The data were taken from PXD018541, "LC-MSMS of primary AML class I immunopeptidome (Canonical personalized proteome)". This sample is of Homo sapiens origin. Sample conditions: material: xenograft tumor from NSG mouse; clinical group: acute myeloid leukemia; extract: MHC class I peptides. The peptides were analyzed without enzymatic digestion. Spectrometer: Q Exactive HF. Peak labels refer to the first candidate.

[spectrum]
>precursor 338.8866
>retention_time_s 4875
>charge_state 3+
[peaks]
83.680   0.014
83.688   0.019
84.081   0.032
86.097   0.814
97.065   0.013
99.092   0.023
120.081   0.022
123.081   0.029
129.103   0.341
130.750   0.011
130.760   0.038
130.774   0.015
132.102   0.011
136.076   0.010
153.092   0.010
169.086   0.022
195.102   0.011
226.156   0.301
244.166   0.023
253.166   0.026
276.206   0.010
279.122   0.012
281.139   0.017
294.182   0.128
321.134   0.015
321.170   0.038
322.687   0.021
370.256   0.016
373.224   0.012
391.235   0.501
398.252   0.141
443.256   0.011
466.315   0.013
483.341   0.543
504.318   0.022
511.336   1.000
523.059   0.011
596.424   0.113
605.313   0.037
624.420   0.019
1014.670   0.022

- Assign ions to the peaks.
  294.18 = y2 +KF, 391.24 = y3 +P, 504.32 = y4 +I, 398.25 = b4, 511.34 = b5 +L, 624.42 = b6 +I, 373.22 = y3-H2O, 253.17 = b2-NH3, 370.26 = a4, 483.34 = a5, 596.42 = a6, 226.16 = int PK, 84.08 = Imm-K-NH3, 86.10 = Imm-L/I, 120.08 = Imm-F

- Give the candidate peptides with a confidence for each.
  - IRAGLIPKF 99%

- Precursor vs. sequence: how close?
  We calculate m/z 338.8868, so the error is -0.6 ppm.

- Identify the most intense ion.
  Assignment for m/z 511.336: b5, i.e. the first 5 residues (IRAGL), charge 1+.

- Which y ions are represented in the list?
  y2, y3 and y4.